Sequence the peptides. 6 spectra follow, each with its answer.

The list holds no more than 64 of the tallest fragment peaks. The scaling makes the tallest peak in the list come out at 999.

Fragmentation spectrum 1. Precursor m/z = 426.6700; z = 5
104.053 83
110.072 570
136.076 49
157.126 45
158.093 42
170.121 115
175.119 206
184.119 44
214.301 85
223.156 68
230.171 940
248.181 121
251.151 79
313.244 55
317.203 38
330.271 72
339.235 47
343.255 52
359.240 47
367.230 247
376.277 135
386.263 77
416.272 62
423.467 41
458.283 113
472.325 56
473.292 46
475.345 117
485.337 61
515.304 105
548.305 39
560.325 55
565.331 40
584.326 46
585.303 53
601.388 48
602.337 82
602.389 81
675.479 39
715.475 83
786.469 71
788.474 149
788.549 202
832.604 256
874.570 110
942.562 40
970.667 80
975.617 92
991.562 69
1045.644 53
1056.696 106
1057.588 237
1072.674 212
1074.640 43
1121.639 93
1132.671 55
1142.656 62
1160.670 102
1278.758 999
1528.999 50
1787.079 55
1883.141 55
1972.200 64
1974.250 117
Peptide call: [TMT6plex]-LDGSNK[TMT6plex]SHK[TMT6plex]VK[TMT6plex] [99%]
Mods: a TMT 6/10/11-plex tag on the N-terminus, a TMT 6/10/11-plex tag on K6, a TMT 6/10/11-plex tag on K9 and a TMT 6/10/11-plex tag on K11 | Monoisotopic mass: 2128.3140 Da | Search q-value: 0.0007 | Taxon: Homo sapiens
Interpreted peaks: {"376.28": "y1", "475.35": "y2", "832.60": "y3", "485.34": "y4²⁺", "1056.70": "y5", "1787.08": "y10", "343.26": "b1", "458.28": "b2", "515.30": "b3", "602.34": "b4", "1160.67": "b7", "584.33": "b4-H2O", "1142.66": "b7-H2O", "1132.67": "a7", "110.07": "H immonium", "230.17": "cleaved tag"}

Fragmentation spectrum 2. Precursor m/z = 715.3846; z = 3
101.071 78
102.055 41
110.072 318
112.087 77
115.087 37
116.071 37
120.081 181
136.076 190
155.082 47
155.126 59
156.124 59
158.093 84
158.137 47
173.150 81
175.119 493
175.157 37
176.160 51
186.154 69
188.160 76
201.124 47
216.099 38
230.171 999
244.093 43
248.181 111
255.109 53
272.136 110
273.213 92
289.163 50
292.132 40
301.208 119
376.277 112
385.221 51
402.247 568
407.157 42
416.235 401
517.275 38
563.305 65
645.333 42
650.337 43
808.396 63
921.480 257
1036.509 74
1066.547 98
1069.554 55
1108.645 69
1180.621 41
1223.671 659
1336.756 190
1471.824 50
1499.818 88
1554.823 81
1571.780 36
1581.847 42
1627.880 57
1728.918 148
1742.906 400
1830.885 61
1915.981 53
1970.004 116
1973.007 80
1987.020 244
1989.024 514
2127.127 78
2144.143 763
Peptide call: [TMT6plex]-ADFSTK[TMT6plex]DIYQDLNR [99%]
Mods: a TMT 6/10/11-plex tag on the N-terminus and a TMT 6/10/11-plex tag on K6 | Monoisotopic mass: 2143.1315 Da | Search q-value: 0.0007 | Taxon: Homo sapiens
Interpreted peaks: {"175.12": "y1", "289.16": "y2", "402.25": "y3", "517.28": "y4", "645.33": "y5", "808.40": "y6", "921.48": "y7", "1036.51": "y8", "1581.85": "y11", "1728.92": "y12", "301.21": "b1", "416.24": "b2", "563.31": "b3", "650.34": "b4", "1108.65": "b6", "1223.67": "b7", "1336.76": "b8", "1499.82": "b9", "1627.88": "b10", "1742.91": "b11", "158.09": "y1-NH3", "272.14": "y2-NH3", "385.22": "y3-NH3", "273.21": "a1", "1471.82": "a9", "2144.14": "p", "216.10": "internal QD-CO", "244.09": "internal QD", "292.13": "internal YQ", "407.16": "internal YQD", "101.07": "Q immonium", "112.09": "R-NH3 immonium", "120.08": "F immonium", "136.08": "Y immonium", "230.17": "cleaved tag"}

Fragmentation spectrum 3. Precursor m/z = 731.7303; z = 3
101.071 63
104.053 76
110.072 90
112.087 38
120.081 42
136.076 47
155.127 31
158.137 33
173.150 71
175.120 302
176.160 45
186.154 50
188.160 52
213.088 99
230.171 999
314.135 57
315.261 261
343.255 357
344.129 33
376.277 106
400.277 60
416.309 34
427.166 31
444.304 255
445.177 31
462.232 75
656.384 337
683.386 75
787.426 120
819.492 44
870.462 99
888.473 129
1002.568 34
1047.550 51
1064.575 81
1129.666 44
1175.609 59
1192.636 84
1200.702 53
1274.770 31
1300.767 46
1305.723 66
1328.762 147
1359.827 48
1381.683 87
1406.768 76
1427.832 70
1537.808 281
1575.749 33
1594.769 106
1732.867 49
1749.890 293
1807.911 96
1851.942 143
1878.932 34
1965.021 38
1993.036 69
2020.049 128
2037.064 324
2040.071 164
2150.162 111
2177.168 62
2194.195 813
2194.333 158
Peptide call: [TMT6plex]-ITPDMTLQNMK[TMT6plex]GTER [99%]
Mods: a TMT 6/10/11-plex tag on the N-terminus and a TMT 6/10/11-plex tag on K11 | Monoisotopic mass: 2192.1699 Da | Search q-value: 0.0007 | Taxon: Homo sapiens
Interpreted peaks: {"175.12": "y1", "462.23": "y4", "819.49": "y5", "1064.58": "y7", "1192.64": "y8", "1305.72": "y9", "1406.77": "y10", "1537.81": "y11", "1749.89": "y13", "343.26": "b1", "444.30": "b2", "656.38": "b4", "787.43": "b5", "888.47": "b6", "1047.55": "y7-NH3", "1175.61": "y8-NH3", "1732.87": "y13-NH3", "870.46": "b6-H2O", "315.26": "a1", "416.31": "a2", "314.14": "internal TPD", "344.13": "internal PDM", "445.18": "internal TPDM", "101.07": "Q immonium", "104.05": "M immonium", "112.09": "R-NH3 immonium", "230.17": "cleaved tag"}

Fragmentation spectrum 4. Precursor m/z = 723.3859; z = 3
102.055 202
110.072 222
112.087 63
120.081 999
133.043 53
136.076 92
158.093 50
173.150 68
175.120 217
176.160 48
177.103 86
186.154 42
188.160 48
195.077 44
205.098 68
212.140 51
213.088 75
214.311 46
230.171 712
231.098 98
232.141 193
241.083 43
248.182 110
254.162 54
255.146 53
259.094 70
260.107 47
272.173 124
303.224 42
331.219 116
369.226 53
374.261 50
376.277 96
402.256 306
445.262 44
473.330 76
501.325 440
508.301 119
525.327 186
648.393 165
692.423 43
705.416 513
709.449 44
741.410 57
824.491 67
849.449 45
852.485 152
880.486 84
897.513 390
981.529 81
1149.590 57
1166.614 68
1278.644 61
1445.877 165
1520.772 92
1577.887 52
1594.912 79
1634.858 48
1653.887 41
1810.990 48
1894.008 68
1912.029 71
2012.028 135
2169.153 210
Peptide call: [TMT6plex]-SDEC[Carbamidomethyl]K[TMT6plex]AEIELFVNR [90%]
Mods: a TMT 6/10/11-plex tag on the N-terminus, carbamidomethylation on C4 and a TMT 6/10/11-plex tag on K5 | Monoisotopic mass: 2167.1349 Da | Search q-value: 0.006 | Taxon: Homo sapiens
Interpreted peaks: {"175.12": "y1", "1278.64": "b7", "1520.77": "b9", "158.09": "y1-NH3", "102.06": "E immonium", "112.09": "R-NH3 immonium", "120.08": "F immonium", "133.04": "C(cam) immonium", "230.17": "cleaved tag"}

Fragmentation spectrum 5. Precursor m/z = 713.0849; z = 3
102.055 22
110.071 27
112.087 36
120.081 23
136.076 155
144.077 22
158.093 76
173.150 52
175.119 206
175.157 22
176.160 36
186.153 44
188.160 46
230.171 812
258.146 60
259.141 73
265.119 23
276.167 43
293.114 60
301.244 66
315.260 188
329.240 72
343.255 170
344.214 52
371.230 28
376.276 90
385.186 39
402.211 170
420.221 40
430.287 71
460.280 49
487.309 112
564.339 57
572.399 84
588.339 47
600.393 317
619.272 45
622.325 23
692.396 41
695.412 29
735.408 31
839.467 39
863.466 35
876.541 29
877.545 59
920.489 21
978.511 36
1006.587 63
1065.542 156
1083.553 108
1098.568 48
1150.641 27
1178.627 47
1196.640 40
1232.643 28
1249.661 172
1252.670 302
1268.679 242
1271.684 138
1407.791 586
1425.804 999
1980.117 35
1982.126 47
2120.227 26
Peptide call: [TMT6plex]-NMFLQAVK[TMT6plex]ENQK[TMT6plex] [90%]
Mods: a TMT 6/10/11-plex tag on the N-terminus, a TMT 6/10/11-plex tag on K8 and a TMT 6/10/11-plex tag on K12 | Monoisotopic mass: 2136.2334 Da | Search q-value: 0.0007 | Taxon: Homo sapiens
Interpreted peaks: {"376.28": "y1", "344.21": "b1", "622.33": "b3", "735.41": "b4", "863.47": "b5", "487.31": "y2-NH3", "102.06": "E immonium", "120.08": "F immonium", "230.17": "cleaved tag"}

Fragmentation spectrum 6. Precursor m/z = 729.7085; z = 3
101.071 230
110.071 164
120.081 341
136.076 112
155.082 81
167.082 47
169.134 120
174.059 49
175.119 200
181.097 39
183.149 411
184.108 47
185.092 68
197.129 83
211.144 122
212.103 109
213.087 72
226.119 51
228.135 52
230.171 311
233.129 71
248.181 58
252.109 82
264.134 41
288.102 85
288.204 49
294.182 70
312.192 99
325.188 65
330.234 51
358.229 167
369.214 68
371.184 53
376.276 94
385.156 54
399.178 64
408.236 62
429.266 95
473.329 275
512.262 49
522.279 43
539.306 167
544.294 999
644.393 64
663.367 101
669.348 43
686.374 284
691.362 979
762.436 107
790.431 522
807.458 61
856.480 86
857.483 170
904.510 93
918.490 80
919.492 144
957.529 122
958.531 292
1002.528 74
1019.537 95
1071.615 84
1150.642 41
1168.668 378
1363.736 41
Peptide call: [Acetyl]-MNPVYSPVQPGAPYGNPK[TMT6plex] [90%]
Mods: acetylation on the N-terminus and a TMT 6/10/11-plex tag on K18 | Monoisotopic mass: 2186.1033 Da | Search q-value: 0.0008 | Taxon: Homo sapiens
Interpreted peaks: {"376.28": "y1", "473.33": "y2", "644.39": "y4", "807.46": "y5", "904.51": "y6", "174.06": "b1", "288.10": "b2", "385.16": "b3", "790.43": "y5-NH3", "101.07": "Q immonium", "136.08": "Y immonium", "230.17": "cleaved tag"}

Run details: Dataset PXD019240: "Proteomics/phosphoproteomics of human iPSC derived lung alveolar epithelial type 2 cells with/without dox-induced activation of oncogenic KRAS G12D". This sample is of Homo sapiens origin. The digest was prepared with trypsin. The instrument was Q Exactive HF-X. These are deconvoluted peaks, so an ion of higher charge, the precursor included, can appear at its 1+ m/z.